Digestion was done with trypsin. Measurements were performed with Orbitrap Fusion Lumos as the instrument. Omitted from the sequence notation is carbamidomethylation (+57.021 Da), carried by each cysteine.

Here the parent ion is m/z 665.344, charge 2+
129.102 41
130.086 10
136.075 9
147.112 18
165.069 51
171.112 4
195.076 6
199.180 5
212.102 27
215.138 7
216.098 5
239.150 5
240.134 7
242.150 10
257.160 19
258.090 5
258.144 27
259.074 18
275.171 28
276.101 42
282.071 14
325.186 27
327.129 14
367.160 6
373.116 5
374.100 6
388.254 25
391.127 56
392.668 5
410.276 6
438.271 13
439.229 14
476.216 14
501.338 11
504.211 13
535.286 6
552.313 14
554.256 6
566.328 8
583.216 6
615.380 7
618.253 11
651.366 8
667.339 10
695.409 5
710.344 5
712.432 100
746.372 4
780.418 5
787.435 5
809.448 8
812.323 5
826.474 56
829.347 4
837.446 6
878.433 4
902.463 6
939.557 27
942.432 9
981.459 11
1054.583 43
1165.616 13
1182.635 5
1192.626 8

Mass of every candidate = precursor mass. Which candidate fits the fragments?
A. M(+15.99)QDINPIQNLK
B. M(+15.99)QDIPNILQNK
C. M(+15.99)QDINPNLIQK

Pick C, M(+15.99)QDINPNLIQK.

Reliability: 99%
Peaks accounted for: 129.10: y1-H2O, 130.09: y1-NH3, 147.11: y1, 212.10: b2-CH4SO, 242.15: int(IQ), 257.16: y2-H2O, 258.09: b2-H2O, 258.14: y2-NH3, 259.07: b2-NH3, 275.17: y2, 276.10: b2, 325.19: int(INP), 327.13: b3-CH4SO, 373.12: b3-H2O, 374.10: b3-NH3, 388.25: y3, 391.13: b3, 438.27: int(PNLI), 439.23: int(INPN), 476.22: a4, 501.34: y4, 504.21: b4, 554.26: b5-CH4SO, 566.33: int(PNLIQ), 615.38: y5, 618.25: b5, 695.41: y6-NH3, 712.43: y6, 809.45: y7-NH3, 812.32: b7-NH3, 826.47: y7, 829.35: b7, 878.43: b8-CH4SO, 939.56: y8, 942.43: b8, 1054.58: y9, 1165.62: y10-NH3, 1182.64: y10